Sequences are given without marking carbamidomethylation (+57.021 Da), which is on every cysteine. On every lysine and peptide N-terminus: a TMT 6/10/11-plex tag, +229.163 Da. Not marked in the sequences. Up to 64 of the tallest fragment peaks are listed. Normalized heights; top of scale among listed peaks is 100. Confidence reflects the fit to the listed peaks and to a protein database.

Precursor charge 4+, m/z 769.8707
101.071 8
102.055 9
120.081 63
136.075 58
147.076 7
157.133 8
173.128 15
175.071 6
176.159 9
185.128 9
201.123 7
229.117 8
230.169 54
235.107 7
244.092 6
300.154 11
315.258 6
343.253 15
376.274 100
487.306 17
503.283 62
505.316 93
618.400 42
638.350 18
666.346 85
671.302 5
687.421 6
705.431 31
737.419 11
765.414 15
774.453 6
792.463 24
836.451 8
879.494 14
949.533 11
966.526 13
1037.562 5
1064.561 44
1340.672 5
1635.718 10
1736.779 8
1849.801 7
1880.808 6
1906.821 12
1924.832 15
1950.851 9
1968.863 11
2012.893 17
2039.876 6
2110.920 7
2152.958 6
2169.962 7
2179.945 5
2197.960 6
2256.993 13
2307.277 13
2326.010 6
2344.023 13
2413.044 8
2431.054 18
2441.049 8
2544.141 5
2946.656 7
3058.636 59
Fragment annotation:
376.27: y1
505.32: y2
618.40: y3
705.43: y4
792.46: y5
879.49: y6
966.53: y7
1037.56: y8
1736.78: y14
2012.89: y16
343.25: b1
503.28: b2
666.35: b3
765.41: b4
836.45: b5
949.53: b6
1064.56: b7
1340.67: b9
1635.72: b11
1968.86: b14
2039.88: b15
2110.92: b16
2197.96: b17
487.31: y2-H2O
687.42: y4-H2O
774.45: y5-H2O
1849.80: b13-H2O
1950.85: b14-H2O
2179.95: b17-H2O
2441.05: b20-H2O
315.26: a1
638.35: a3
737.42: a4
2169.96: a17
147.08: int SS-CO
157.13: int AL-CO
173.13: int SL-CO
175.07: int SS
185.13: int AL
201.12: int SL
229.12: int LD
300.15: int ALD
101.07: immonium Q
102.06: immonium E
120.08: immonium F
136.08: immonium Y
230.17: tag ion
Leading candidate: LCYVALDFEQEMTTAASSSSLEK with a calcium ion in place of two protons (+37.947 Da) (unlocalised)
Chance of being right: 90%
Could also be: -
Precursor neutral mass: 3075.454 Da

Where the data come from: In terms of species, the sample is from Nematostella vectensis. Digestion: trypsin. Tandem mass spectra were obtained on Q Exactive.